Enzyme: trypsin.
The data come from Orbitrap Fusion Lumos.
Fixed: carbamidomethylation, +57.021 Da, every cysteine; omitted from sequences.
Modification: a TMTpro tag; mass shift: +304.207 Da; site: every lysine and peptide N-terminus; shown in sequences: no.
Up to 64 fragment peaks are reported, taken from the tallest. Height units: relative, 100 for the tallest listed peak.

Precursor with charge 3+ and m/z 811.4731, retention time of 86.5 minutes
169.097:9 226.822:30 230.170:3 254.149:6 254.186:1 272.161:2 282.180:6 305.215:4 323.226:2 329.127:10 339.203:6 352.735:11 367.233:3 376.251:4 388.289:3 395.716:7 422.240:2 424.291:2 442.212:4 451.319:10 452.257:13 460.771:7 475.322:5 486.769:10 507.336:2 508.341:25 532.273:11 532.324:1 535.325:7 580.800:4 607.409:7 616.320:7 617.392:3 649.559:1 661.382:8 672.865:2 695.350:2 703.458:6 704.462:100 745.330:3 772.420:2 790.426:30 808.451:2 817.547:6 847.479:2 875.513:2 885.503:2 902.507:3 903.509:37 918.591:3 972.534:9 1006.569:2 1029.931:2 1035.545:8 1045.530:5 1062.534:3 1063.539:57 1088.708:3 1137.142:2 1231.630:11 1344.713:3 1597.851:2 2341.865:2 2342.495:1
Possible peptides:
#1 AVGEELCPALGLTIPVGK 99%
Modifications: only the fixed ones
Formula: C97[13C]14H188N22[15N]4O31S
Precursor mass error: -1.3 ppm
Intensity explained: 72%
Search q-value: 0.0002
Precursor neutral mass: 2431.397 Da
Stretches of unproven order: G3-E4, P8-A9, G11-L12
Ions assigned:
| m/z | ion |
|---|---|
| 169.097 | PA internal |
| 254.149 | PVG internal |
| 272.161 | GLT internal |
| 282.180 | PAL internal |
| 305.215 | tag ion |
| 329.127 | CPA internal |
| 339.203 | PALG internal |
| 352.735 | y4^2 |
| 367.233 | IPVG internal |
| 376.251 | b1 |
| 442.212 | LCPA internal |
| 451.319 | y1 |
| 475.322 | b2 |
| 507.336 | y7-H2O^2 |
| 508.341 | y2 |
| 607.409 | y3 |
| 661.382 | b4 |
| 704.462 | y4 |
| 772.420 | b5-H2O |
| 790.426 | b5 |
| 817.547 | y5 |
| 875.513 | a6 |
| 885.503 | b6-H2O |
| 903.509 | b6 |
| 918.591 | y6 |
| 1035.545 | a7 |
| 1045.530 | b7-H2O |
| 1063.539 | b7 |
| 1088.708 | y8 |
| 1231.630 | b9 |
| 1344.713 | b10 |
| 1597.851 | b13-H2O |